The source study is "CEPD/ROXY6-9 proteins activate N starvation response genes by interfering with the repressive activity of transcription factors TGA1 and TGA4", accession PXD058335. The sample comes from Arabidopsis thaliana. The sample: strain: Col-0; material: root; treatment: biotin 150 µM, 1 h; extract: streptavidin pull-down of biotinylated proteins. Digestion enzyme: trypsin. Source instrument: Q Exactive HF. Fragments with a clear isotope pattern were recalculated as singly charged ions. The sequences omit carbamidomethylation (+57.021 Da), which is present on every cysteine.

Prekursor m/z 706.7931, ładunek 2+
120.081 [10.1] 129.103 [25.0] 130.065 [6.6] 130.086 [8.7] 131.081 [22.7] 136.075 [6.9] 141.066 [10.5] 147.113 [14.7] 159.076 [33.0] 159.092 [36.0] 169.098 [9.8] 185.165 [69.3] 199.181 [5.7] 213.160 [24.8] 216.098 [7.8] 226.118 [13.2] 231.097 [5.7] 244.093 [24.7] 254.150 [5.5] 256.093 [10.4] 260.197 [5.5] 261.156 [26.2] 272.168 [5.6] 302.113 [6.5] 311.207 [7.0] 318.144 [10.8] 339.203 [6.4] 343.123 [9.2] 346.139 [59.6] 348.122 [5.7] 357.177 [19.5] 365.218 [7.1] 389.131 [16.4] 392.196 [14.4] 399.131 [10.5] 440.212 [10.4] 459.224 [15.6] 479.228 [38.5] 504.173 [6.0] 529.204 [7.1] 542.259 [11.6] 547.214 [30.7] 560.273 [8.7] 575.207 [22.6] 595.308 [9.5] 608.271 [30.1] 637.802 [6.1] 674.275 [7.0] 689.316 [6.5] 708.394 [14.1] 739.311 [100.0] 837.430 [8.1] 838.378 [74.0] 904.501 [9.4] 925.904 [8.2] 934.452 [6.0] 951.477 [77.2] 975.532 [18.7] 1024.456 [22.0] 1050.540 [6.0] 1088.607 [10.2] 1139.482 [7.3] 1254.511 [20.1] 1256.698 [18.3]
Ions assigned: 147.113 is y1; 261.156 is y2; 392.196 is y3; 479.228 is y4; 608.271 is y5; 739.311 is y6; 838.378 is y7; 1024.456 is y8; 1139.482 is y9; 1254.511 is y10; 159.076 is b2; 389.131 is b4; 575.207 is b5; 674.275 is b6; 129.103 is y1-H2O; 130.086 is y1-NH3; 141.066 is b2-H2O; 256.093 is b3-H2O; 131.081 is a2; 547.214 is a5; 302.113 is DW internal; 348.122 is MES internal; 504.173 is SS[Formyl]DW internal; 159.092 is Imm-W
Sequence: ASS[Formyl]DWVMESMNK, probable
Error: -2.2 ppm; Share of listed intensity explained: 50%; Bond coverage: 10 of 11